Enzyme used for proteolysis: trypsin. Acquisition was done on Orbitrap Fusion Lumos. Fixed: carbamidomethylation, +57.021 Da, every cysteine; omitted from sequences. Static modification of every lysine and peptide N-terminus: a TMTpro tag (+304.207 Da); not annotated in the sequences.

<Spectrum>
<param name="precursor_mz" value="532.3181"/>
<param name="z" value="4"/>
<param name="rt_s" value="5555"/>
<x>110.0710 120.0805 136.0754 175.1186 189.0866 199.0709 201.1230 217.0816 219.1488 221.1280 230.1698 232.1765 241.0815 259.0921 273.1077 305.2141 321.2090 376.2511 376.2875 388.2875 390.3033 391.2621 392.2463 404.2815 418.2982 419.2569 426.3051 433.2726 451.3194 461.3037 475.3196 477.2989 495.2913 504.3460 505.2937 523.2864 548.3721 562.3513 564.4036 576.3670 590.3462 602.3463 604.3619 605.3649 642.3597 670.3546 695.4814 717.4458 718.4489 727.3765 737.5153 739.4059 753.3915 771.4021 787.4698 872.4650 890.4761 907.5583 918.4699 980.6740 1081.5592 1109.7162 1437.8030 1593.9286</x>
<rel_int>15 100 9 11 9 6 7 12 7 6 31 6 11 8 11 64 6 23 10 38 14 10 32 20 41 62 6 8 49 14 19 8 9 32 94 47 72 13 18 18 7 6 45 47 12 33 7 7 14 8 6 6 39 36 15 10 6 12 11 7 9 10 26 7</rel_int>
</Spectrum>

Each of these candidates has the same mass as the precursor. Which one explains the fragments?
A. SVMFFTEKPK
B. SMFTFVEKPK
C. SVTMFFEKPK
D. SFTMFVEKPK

B, sequence SMFTFVEKPK.

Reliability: 99%
Annotated peaks: 120.0805 (immonium F); 305.2141 (intact tag); 392.2463 (b1); 451.3194 (y1); 495.2913 (a2); 523.2864 (b2); 548.3721 (y2); 642.3597 (a3); 670.3546 (b3); 753.3915 (b4-H2O); 771.4021 (b4); 890.4761 (a5); 918.4699 (b5); 980.6740 (y3); 1109.7162 (y4)